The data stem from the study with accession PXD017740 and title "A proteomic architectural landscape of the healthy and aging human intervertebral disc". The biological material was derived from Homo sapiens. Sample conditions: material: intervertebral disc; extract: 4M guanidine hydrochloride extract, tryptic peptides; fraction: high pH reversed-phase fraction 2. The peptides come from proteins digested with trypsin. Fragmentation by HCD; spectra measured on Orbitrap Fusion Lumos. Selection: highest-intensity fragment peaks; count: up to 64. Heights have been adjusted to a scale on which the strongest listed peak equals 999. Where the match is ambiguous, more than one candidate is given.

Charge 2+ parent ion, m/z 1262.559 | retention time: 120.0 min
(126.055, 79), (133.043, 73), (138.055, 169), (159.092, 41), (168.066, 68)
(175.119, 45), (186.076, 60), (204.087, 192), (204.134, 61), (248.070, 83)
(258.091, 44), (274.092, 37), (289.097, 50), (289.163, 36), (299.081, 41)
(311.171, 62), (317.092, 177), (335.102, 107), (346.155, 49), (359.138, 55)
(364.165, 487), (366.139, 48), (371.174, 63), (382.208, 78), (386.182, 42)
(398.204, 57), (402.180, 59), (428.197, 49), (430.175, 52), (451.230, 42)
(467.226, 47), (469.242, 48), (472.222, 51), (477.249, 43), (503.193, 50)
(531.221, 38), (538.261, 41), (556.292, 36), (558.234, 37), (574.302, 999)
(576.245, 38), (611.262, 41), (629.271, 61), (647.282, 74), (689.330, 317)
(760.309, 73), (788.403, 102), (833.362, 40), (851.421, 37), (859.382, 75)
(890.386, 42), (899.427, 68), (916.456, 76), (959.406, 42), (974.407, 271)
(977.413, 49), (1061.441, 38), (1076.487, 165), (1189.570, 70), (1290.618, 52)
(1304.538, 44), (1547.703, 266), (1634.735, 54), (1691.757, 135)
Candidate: C(+57.02)SSLGAAWGSPC(+57.02)TLC(+57.02)QVDPIC(+57.02)GK (99%)
Mods: carbamidomethylation on C1, carbamidomethylation on C12, carbamidomethylation on C15 and carbamidomethylation on C21
Share of listed intensity explained: 72%
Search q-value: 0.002
Source protein: Fibrillin-1 (FBN1, P35555)
Position in protein: 876-898
Taxon: Homo sapiens
Neutral mass: 2523.103 Da
Order taken from the database: C1-S2, L4-A6, P11-C12, G22-K23
Matched peaks: y5 at 574.302; y3 at 364.165; y6 at 689.330; y13 at 1547.703; b3-H2O at 317.092; y9 at 1076.487; y15 at 1691.757; b3 at 335.102; y7 at 788.403; b2 at 248.070; y8 at 916.456; b7 at 647.282; internal PC(+57.02)TLC(+57.02)Q at 760.309; a1 at 133.043; y10 at 1189.570; y8-NH3 at 899.427; internal PIC(+57.02) at 371.174; b7-H2O at 629.271; y2 at 204.134; internal LC(+57.02)Q at 402.180; internal PC(+57.02)T at 359.138; y14 at 1634.735; b4-H2O at 430.175; y11 at 1290.618; internal PC(+57.02)TL at 472.222; internal C(+57.02)QVD at 503.193; internal C(+57.02)Q at 289.097; internal WGSP at 428.197; b10 at 977.413; y3-H2O at 346.155; internal PC(+57.02) at 258.091; y4 at 477.249; b9 at 890.386; internal GAAW at 386.182; b10-H2O at 959.406; immonium W at 159.092; b8 at 833.362; b6 at 576.245; b6-H2O at 558.234